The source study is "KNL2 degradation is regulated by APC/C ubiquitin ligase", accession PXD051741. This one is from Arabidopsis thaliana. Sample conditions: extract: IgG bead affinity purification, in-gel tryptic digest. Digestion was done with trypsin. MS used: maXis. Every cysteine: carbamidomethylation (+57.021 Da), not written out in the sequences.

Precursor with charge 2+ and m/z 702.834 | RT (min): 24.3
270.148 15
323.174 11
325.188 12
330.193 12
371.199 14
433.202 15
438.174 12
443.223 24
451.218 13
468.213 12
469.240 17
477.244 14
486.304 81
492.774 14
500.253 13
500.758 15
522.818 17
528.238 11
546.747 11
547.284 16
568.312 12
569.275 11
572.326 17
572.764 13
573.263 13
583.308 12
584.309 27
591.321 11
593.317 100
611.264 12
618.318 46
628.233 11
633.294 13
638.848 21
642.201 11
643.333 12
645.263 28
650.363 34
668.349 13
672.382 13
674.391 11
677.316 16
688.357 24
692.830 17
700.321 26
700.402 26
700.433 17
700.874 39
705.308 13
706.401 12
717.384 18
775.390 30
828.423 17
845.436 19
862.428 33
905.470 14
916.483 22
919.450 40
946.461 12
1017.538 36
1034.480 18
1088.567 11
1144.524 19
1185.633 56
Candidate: LEQDGSSSDPTLR (confidence 0.99)
Mods: none
Formula: C56H93N17O25
Monoisotopic mass: 1403.6529 Da
Matched intensity: 26%
Cleavages seen: 6 of 12
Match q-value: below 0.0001
Observed mass: 1403.653 Da
Residues whose order the peaks leave open: L1-Q3, S8-D9, P10-R13
Fragment assignments:
486.304  y4
688.357  y6 +SD
775.390  y7 +S
862.428  y8 +S
919.450  y9 +G
1034.480  y10 +D
371.199  b3 +LEQ
583.308  y5-H2O
584.309  y5-NH3
451.218  y9-H2O(2+)
1144.524  y11-H2O
572.764  y11-H2O(2+)
573.263  y11-NH3(2+)
468.213  b4-H2O